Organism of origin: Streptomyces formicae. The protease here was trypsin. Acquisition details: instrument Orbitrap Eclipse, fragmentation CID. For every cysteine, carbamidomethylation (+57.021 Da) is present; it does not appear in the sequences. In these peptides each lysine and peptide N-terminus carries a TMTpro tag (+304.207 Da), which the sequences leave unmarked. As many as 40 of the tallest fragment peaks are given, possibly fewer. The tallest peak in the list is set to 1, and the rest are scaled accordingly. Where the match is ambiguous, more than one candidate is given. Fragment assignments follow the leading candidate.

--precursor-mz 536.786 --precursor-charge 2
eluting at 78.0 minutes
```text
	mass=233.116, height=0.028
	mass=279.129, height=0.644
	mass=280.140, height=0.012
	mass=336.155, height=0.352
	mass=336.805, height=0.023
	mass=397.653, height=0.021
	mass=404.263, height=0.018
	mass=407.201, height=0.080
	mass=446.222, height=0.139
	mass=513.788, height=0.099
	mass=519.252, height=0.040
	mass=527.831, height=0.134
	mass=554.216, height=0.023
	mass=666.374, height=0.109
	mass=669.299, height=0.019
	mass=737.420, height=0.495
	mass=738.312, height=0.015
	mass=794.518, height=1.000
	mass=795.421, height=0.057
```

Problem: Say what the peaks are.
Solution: 279.129 = y2, 336.155 = y3, 407.201 = y4, 666.374 = b3, 669.299 = y6, 737.420 = b4

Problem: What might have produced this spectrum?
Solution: VDFAGPY
Conf.: near certain, 98%
Close rivals: nothing close